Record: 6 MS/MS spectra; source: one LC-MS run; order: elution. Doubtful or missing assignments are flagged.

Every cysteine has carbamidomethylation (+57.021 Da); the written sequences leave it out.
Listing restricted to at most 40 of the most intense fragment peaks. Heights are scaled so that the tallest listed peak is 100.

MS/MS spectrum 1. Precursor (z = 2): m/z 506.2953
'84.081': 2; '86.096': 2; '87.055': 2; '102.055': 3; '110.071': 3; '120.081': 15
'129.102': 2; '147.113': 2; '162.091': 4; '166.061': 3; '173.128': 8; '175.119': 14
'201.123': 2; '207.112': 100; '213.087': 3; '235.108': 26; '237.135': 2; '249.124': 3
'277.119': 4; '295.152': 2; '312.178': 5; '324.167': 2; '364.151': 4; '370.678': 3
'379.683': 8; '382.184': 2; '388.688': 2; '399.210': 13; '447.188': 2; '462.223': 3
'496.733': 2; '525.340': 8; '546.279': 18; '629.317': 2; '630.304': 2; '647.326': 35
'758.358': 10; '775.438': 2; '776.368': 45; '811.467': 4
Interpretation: no confident match

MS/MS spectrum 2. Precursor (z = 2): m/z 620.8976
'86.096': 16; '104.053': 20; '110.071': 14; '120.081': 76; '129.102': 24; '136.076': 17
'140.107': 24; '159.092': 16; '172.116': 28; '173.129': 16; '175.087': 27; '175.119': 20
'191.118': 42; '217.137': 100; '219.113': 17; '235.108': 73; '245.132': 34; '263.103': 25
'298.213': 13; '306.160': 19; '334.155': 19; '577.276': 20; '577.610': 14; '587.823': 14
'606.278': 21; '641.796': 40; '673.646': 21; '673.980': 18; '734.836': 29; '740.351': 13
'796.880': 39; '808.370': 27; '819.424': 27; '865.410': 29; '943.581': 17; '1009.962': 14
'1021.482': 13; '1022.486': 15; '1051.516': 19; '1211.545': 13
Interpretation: no reliable match

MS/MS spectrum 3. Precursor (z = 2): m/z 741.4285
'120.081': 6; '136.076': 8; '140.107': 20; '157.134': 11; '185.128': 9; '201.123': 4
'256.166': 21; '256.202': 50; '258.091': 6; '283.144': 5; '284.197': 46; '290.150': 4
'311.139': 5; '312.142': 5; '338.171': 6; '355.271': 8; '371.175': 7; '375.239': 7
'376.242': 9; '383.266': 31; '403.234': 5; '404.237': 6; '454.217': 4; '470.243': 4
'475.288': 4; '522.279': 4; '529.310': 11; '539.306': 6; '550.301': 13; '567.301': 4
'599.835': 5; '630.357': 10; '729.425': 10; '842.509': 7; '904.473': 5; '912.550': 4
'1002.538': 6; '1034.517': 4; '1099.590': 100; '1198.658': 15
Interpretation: K[+56.0262]VVPCLVTPVTGR, 90%
Chemical formula: C66H116N18O18S
Calculated monoisotopic mass: 1480.8436 Da
Explained intensity: 69%
Source protein: Filamin-B (FLNB, O75369)
Taxon: Homo sapiens
Ion assignments: a1 157.134 | int. VT 201.123 | a2 256.202 | int. PC 258.091 | b2 284.197 | a3 355.271 | int. PCL 371.175 | b3 383.266 | int. VPCL 470.243 | y5 529.310 | y10^2 550.301 | y11^2 599.835 | y6 630.357 | y7 729.425 | y8 842.509 | y9 1002.538 | y10 1099.590 | y11 1198.658

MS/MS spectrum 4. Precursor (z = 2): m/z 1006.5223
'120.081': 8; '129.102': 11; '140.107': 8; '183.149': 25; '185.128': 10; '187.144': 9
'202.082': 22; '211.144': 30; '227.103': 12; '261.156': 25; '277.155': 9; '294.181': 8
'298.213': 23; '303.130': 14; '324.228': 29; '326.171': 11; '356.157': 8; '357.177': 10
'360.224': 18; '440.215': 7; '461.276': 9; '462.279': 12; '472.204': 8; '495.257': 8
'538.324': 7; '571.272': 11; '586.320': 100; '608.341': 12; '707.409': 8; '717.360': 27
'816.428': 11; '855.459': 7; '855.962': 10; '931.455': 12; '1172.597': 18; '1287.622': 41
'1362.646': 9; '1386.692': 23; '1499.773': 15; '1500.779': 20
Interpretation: SNTPILVDGK[+56.0262]DVMPEVNK, 90%
Chemical formula: C87H146N22O30S
Calculated monoisotopic mass: 2011.0296 Da
Explained intensity: 81%
Source protein: Glucose-6-phosphate isomerase (GPI, P06744)
Taxon: Homo sapiens
Ion assignments: y1-H2O 129.102 | int. PI-CO 183.149 | b2 202.082 | int. PI 211.144 | int. PE 227.103 | y2 261.156 | b3 303.130 | int. PIL 324.228 | int. PEV 326.171 | int. DGK[+56.0262] 357.177 | y3 360.224 | int. PEVN 440.215 | int. DGK[+56.0262]D 472.204 | b5-H2O 495.257 | int. PILVD 538.324 | y5 586.320 | b6-H2O 608.341 | b7-H2O 707.409 | y6 717.360 | y7 816.428 | y15^2 855.459 | y15^2 isotope 855.962 | y8 931.455 | y10 1172.597 | y11 1287.622 | y12 1386.692 | y13 1499.773 | y13 isotope 1500.779

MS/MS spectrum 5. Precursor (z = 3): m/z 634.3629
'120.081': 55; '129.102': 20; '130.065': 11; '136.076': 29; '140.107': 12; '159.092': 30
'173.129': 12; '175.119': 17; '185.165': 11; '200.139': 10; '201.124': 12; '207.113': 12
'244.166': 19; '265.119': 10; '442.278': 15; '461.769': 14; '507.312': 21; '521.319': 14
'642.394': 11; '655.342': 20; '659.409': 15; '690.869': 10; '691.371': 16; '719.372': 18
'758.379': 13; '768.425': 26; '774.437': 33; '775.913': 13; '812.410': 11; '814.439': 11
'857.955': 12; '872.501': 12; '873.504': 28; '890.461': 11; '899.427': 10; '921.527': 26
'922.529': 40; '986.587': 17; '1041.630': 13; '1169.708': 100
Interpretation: DLKPSNIFLVDTK[+56.0262]QVK, 35%; or DLKPSNIFLVDTKQVK[+56.0262], 5%
The site of the modification is ambiguous.
Ion assignments (top candidate): F immonium 120.081 | y1-H2O 129.102 | a2 201.124 | b6 655.342 | y5 659.409 | b7 768.425 | y6 774.437 | y7 873.504 | y8 986.587

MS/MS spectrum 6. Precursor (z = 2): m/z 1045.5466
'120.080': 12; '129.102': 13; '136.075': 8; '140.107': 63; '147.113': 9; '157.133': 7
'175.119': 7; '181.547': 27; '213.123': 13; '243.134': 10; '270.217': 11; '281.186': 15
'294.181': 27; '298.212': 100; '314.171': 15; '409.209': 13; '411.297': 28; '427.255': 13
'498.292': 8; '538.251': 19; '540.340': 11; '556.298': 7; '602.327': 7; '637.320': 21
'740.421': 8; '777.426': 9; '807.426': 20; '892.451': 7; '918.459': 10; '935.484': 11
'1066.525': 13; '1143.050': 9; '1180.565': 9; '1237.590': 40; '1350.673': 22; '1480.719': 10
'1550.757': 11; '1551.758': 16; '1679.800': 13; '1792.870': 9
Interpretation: LK[+56.0262]LEAELGNMQGLVEDFK, 90%
Chemical formula: C93H152N22O30S
Calculated monoisotopic mass: 2089.0765 Da
Explained intensity: 74%
Source protein: Keratin, type II cytoskeletal 8 (KRT8, P05787)
Taxon: Homo sapiens
Ion assignments: F immonium 120.080 | y1-H2O 129.102 | y1 147.113 | int. LE 243.134 | a2 270.217 | b2-NH3 281.186 | y2 294.181 | b2 298.212 | int. LEA 314.171 | y3 409.209 | b3 411.297 | int. K[+56.0262]LE 427.255 | int. K[+56.0262]LEA 498.292 | y4 538.251 | b4 540.340 | y5 637.320 | b6 740.421 | y7 807.426 | y8-NH3 918.459 | y8 935.484 | y9 1066.525 | y10 1180.565 | y11 1237.590 | y12 1350.673 | y14 1550.757 | y14 isotope 1551.758 | y15 1679.800 | y16 1792.870

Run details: The study covers Escherichia coli and Homo sapiens. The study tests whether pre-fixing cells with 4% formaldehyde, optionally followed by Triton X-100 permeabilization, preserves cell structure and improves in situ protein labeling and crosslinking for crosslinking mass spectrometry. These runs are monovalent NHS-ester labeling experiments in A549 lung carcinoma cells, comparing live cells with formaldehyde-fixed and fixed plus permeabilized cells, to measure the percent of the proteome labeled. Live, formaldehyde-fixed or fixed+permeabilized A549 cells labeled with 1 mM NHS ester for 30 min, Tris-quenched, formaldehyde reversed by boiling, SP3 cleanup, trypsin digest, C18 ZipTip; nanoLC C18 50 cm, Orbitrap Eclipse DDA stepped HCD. Conditions of this sample: strain: A549; material: cells; treatment: no fixation; dose: 1 mM labeling reagent; time: 30 min labeling; medium: Ham's F-12K with 10% FBS. The enzyme used for digestion was trypsin. Spectra from Orbitrap Eclipse, fragmentation method HCD.